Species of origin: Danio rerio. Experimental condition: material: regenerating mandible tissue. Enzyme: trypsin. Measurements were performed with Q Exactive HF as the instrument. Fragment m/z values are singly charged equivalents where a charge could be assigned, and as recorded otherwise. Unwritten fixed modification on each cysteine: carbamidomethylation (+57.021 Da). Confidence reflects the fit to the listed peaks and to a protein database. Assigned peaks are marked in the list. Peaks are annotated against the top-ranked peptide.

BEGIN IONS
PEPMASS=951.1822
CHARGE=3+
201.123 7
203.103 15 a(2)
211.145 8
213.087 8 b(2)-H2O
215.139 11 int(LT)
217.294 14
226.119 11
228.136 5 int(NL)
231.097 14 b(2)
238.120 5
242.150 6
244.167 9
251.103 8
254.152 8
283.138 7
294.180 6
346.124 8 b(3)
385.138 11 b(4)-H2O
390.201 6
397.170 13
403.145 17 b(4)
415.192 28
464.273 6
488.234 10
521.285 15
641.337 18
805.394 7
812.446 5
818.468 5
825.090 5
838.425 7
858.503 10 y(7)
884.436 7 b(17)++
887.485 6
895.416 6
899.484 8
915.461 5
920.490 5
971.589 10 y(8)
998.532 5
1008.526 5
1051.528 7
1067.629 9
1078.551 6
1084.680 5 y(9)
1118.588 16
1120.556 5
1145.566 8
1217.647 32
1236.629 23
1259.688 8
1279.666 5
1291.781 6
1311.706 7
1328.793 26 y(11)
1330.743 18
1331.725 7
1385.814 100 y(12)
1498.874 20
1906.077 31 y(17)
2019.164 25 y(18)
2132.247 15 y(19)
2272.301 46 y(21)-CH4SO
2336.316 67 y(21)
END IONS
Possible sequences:
1) TEDGIGM(+15.99)ILGVNHIGPFLLTNLLLER, firm, 99%
Modifications: oxidation on M7
Theoretical neutral mass: 2850.5314 Da
Precursor mass error: -2.3 ppm
Bond coverage: 12 of 25
Source protein: Dehydrogenase/reductase (SDR family) member 13-like 1 (dhrs13l1, Q6P001)
Location: 130-155
Taxon: Danio rerio
Precursor neutral mass: 2850.525 Da
Residues whose order the peaks leave open: T1-E2, G6-M7, G10-I14, P16-F17, T20-R26